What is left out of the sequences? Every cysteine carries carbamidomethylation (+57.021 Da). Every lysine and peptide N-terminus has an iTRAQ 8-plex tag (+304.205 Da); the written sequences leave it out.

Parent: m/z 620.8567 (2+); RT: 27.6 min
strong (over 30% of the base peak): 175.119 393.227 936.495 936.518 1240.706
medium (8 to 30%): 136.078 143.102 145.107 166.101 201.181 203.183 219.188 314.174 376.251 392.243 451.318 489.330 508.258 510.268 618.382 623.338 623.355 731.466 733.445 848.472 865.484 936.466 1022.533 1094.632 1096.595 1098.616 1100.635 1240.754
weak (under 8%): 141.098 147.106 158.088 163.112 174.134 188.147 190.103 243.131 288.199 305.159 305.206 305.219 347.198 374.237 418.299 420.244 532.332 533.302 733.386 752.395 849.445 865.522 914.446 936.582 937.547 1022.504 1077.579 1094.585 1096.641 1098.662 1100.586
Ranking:
1) ALEIYATR (prob. 90%)
Modifications: only the fixed ones | Chemical formula: C49[13C]7H93N14[15N]O16 | Precursor mass error: -11.4 ppm | Matched intensity: 18% | Cleavages seen: 6 of 7 | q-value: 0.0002 | Precursor neutral mass: 1239.699 Da | Stretches of unproven order: A6-T7
Annotated peaks: [(136.078, "Y immonium"), (175.119, "y1"), (347.198, "y3"), (376.251, "b1"), (489.330, "b2"), (510.268, "y4"), (618.382, "b3"), (623.355, "y5"), (731.466, "b4"), (752.395, "y6"), (865.484, "y7")]

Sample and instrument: Sample: Felis catus. Sample details: time: 7 days post-infection. The proteins had been digested by trypsin. Mass spectrometer used: TripleTOF 5600.